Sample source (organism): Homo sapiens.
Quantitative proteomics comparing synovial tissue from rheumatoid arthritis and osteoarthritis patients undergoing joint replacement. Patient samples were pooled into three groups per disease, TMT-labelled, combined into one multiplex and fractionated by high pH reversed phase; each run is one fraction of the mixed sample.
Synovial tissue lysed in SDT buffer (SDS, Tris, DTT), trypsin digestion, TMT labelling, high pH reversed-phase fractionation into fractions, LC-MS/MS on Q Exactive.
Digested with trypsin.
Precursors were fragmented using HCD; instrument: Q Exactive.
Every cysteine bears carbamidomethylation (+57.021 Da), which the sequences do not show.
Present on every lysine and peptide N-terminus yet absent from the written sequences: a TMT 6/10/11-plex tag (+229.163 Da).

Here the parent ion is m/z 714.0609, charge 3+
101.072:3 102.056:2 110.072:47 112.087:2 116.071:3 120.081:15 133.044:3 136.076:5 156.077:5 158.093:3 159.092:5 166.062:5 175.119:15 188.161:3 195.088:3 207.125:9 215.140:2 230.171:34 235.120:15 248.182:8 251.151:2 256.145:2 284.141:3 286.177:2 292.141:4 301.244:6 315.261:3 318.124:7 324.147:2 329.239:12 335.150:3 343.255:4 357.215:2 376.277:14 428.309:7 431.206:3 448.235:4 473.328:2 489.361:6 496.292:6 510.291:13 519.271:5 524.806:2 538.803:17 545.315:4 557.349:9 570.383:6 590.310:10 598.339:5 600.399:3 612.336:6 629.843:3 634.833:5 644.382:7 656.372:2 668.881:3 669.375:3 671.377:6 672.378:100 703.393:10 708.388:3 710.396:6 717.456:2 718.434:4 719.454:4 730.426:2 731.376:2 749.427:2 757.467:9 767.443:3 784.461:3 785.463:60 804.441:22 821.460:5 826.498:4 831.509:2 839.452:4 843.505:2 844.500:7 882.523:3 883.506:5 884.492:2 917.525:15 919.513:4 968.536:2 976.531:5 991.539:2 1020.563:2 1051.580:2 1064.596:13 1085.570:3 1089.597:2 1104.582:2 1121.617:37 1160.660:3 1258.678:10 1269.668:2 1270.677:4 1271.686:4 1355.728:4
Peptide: VVEDLPHGFLTLAALCR
Match confidence: 90%
Alternatives: none found
Modifications: only the fixed ones; Molecular formula: C94[13C]4H159N24[15N]O26S; Calculated monoisotopic mass: 2139.1713 Da; Mass error: -4.9 ppm; Share of listed intensity explained: 73%; Organism: Homo sapiens
Peaks accounted for: 102.06 -> Imm-E, 110.07 -> Imm-H, 112.09 -> Imm-R-NH3, 120.08 -> Imm-F, 133.04 -> Imm-C(cam), 158.09 -> y1-NH3+, 175.12 -> y1+, 195.09 -> internal HG, 207.13 -> internal PH-CO, 215.14 -> internal LT, 230.17 -> intact tag, 235.12 -> internal PH, 286.18 -> internal TLA, 292.14 -> internal PHG, 301.24 -> a1+, 318.12 -> y2-NH3+, 329.24 -> b1+, 335.15 -> y2+, 357.22 -> internal TLAA, 428.31 -> b2+, 431.21 -> y3-NH3+, 448.24 -> y3+, 510.29 -> b7++, 519.27 -> y4+, 538.80 -> b8++, 557.35 -> b3+, 590.31 -> y5+, 612.34 -> b9++, 629.84 -> y11++, 644.38 -> a4+, 668.88 -> b10++, 672.38 -> b4+, 703.39 -> y6+, 708.39 -> parent-NH3+++, 710.40 -> b11-H2O++, 757.47 -> a5+, 785.46 -> b5+, 804.44 -> y7+, 882.52 -> b6+, 917.53 -> y8+, 1064.60 -> y9+, 1104.58 -> y10-NH3+, 1121.62 -> y10+, 1258.68 -> y11+, 1355.73 -> y12+